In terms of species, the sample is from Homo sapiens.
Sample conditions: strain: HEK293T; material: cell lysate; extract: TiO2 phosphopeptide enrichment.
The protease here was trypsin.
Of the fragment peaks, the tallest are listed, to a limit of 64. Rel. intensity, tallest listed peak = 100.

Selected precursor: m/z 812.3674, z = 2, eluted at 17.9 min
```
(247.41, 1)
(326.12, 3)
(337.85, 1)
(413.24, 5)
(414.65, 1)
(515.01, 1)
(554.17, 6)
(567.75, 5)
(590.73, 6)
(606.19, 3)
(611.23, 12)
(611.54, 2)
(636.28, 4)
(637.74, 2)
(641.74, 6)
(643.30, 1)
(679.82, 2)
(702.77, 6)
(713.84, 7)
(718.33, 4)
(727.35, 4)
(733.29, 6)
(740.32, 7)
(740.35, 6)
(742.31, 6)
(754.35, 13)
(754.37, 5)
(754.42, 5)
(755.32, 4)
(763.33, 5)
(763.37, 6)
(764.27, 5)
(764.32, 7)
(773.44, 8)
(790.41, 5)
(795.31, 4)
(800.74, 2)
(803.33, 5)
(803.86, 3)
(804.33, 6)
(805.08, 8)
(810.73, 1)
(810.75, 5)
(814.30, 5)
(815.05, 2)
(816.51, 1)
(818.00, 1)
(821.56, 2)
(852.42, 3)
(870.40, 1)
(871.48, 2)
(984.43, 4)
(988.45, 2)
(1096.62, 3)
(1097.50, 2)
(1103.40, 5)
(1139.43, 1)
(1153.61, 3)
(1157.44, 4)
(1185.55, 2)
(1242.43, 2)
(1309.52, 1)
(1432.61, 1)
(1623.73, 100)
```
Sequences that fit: {"GSGGGGGPQVPHQS(ph)PPK": 0.90}
Theoretical neutral mass: 1622.7202 Da; Precursor mass error: +0.0 ppm; Bond coverage: 4 of 16; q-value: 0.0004; Protein match: Protein FAM53C (FAM53C, Q9NYF3); Taxon: Homo sapiens; Neutral mass: 1622.720 Da; Order not fixed by the main ion series: G1-S2, G3-P8, Q9-V10, P11-H12, Q13-K17
Fragment assignments: [(636.28, "y5"), (740.35, "y15++"), (754.35, "b10"), (755.32, "y6-H2O"), (763.37, "precursor-H3PO4++"), (803.86, "precursor-NH3++"), (870.40, "y7"), (871.48, "y8-H3PO4"), (988.45, "b12"), (1097.50, "y9"), (1153.61, "y11-H3PO4"), (1185.55, "b14-H3PO4"), (1623.73, "precursor")]